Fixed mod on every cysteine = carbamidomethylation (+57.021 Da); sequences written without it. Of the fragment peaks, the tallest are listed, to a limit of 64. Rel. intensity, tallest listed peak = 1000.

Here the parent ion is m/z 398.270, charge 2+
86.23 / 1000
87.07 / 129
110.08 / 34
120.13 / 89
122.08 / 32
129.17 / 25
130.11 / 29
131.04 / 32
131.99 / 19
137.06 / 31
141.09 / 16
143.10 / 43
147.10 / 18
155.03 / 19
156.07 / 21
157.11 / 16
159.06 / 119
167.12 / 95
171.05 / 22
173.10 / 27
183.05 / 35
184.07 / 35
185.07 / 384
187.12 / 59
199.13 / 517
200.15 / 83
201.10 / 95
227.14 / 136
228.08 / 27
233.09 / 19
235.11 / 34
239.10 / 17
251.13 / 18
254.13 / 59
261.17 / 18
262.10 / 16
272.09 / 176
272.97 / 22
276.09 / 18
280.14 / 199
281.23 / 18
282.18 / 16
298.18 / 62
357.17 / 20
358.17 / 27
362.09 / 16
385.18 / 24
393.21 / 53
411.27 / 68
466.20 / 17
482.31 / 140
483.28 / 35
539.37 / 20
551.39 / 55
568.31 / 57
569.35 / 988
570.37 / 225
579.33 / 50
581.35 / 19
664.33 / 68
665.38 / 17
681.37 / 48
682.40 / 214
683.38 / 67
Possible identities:
1. LLSAILR[Label:13C(6)15N(4)] - 0.98
Molecular formula: C30[13C]6H68N6[15N]4O9
Calculated monoisotopic mass: 794.5253 Da
Cleavages seen: 6 of 6
Measured neutral mass: 794.525 Da
Order not shown by the fragments: none
Ions assigned:
y5: 569.35
a2: 199.13
y1: 185.07
y5 iso1: 570.37
y6: 682.40
y2-H2O: 280.14
y4: 482.31
b2: 227.14
y1-H2O: 167.12
y3: 411.27
y6-H2O: 664.33
y6 iso1: 683.38
y2: 298.18
y5-H2O: 551.39
y3-H2O: 393.21
y4 iso1: 483.28
b4: 385.18

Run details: The sample originates from Homo sapiens. Instrument: Orbitrap Fusion. Fragment tolerance: 0.5 m/z.